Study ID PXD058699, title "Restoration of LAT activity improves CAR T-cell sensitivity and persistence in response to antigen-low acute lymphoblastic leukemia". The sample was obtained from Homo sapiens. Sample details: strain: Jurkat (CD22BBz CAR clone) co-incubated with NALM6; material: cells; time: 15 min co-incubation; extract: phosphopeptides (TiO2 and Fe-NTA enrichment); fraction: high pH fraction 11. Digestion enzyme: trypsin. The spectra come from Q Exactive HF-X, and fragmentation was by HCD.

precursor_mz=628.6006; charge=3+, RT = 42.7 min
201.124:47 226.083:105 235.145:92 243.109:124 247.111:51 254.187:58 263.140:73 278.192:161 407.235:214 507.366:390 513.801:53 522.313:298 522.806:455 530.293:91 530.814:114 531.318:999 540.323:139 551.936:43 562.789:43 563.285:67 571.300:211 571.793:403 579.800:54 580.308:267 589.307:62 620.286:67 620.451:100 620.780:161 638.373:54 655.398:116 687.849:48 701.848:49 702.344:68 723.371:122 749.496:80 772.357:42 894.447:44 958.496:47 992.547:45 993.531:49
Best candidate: NQAS[Phospho]DS[Phospho]ENEELPK[Label:2H(4)]PR[Label:13C(6)], highly likely
Precursor error: +2.9 ppm
Intensity explained: 19%
Bonds covered: 5 of 14
Protein match: Protein IWS1 homolog (IWS1, Q96ST2)
Location: 284-298
Taxon: Homo sapiens
Matched peaks: b2-NH3 = 226.08 | b2 = 243.11 | y4(2+) = 254.19 | y2 = 278.19 | y4 = 507.37 | y5 = 620.45 | y6 = 749.50 | y13-H3PO4(2+) = 772.36